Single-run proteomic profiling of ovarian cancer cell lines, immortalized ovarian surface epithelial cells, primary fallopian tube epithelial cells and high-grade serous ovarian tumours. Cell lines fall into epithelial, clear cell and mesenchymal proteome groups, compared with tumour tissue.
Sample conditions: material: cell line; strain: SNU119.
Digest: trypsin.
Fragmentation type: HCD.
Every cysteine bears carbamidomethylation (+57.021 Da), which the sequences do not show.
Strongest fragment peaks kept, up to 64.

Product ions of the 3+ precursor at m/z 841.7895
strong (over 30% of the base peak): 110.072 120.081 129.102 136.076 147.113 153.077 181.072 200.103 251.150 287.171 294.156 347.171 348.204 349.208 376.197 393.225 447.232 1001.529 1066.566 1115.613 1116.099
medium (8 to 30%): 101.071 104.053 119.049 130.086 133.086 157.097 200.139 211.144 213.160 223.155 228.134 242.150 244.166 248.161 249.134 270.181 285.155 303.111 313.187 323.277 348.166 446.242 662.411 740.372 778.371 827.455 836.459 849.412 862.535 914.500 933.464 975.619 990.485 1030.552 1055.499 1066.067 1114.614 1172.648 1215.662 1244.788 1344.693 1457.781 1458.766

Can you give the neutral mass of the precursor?
The calculation (m/z − 1.00728) × 3 returns 2522.347 Da.

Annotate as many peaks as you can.
147.113 (y1); 248.161 (y2); 349.208 (y3); 662.411 (y6); 914.500 (y8); 1001.529 (y9); 1114.614 (y10); 1215.662 (y11); 1344.693 (y12); 1457.781 (y13); 1030.552 (y18²⁺); 1066.067 (y19²⁺); 1115.613 (y20²⁺); 181.072 (b1); 294.156 (b2); 393.225 (b3); 740.372 (b6); 1066.566 (b9); 129.102 (y1-H2O); 130.086 (y1-NH3); 153.077 (a1); 200.139 (int. VQ-CO); 213.160 (int. LV); 228.134 (int. VQ); 101.071 (imm. Q); 110.072 (imm. H); 120.081 (imm. F)

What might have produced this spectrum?
[Carbamyl]-HLVAEFVQVLETLSHDTLVTTK (0.99)

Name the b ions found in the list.
b1, b2, b3, b6 and b9.

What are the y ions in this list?
y1, y2, y3, y6, y8, y9, y10, y11, y12, y13, y18, y19 and y20.